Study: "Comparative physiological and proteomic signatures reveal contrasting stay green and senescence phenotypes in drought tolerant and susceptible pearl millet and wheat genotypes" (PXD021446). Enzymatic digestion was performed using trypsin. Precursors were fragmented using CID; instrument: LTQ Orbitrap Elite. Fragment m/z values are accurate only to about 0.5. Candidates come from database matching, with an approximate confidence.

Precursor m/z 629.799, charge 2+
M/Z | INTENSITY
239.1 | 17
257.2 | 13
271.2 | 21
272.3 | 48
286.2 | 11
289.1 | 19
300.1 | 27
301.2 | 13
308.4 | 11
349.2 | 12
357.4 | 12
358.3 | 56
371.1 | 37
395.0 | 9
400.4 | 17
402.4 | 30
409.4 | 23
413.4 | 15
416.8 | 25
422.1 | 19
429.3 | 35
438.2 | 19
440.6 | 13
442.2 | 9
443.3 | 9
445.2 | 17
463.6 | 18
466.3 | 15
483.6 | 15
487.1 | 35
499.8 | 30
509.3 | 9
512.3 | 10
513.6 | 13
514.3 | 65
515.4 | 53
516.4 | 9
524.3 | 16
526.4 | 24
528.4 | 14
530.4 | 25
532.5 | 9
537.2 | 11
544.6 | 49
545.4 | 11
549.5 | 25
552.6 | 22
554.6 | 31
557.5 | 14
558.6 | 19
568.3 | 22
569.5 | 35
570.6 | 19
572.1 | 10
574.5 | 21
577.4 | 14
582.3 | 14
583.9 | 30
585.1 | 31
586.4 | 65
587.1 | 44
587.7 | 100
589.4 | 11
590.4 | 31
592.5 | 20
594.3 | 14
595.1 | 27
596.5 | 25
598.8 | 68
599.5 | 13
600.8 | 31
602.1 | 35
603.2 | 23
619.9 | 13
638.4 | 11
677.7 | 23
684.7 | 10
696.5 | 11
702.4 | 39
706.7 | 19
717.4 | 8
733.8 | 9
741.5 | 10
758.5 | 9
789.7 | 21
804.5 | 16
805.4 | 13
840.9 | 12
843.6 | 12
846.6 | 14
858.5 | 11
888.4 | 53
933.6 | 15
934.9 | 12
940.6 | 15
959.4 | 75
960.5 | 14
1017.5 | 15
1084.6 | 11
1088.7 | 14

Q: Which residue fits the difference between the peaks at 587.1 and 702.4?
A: It works out to 115.3, which fits aspartate (D) (residue mass 115.0).

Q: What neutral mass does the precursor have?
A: Neutral mass = 2 × (m/z − 1.00728) = 1257.583 Da.

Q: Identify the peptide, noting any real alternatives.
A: AVEAGEDSAAGPGK
Assignment confidence: 99%

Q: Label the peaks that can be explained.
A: 358.3 y4+, 429.3 y5+, 587.1 y7+, 702.4 y8+, 888.4 y10+, 959.4 y11+, 544.6 y12++, 300.1 b3+, 371.1 b4+, 272.3 a3+, 960.5 y11+ isotope

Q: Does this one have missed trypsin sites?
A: There are none.